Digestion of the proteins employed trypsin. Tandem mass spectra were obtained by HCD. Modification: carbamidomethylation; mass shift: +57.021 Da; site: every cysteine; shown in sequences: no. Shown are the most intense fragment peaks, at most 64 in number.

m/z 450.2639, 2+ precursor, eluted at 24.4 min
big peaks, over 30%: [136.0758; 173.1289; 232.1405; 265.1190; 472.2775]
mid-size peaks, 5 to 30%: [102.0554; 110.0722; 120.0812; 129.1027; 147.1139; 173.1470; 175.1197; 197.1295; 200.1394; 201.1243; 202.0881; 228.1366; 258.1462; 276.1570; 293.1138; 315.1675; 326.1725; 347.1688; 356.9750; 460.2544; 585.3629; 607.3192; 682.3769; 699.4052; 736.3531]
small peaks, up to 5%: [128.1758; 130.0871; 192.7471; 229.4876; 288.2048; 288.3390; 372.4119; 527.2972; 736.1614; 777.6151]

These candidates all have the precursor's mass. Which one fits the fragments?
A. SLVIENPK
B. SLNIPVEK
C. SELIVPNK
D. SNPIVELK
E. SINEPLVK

B fits best. Match counts for b and y ions: 3 for A, 7 for B, 1 for C, 1 for D and 5 for E.

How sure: 99%
Explained peaks: {"y1 +K": 147.1139, "y2 +E": 276.1570, "y4 +PV": 472.2775, "y5 +I": 585.3629, "y6 +N": 699.4052, "b2 +SL": 201.1243, "b3 +N": 315.1675, "y1-H2O": 129.1027, "y1-NH3": 130.0871, "y2-H2O": 258.1462, "y6-NH3": 682.3769, "a2": 173.1289, "PV internal": 197.1295, "LN-CO internal": 200.1394, "LN internal": 228.1366, "PVE internal": 326.1725, "imm E": 102.0554}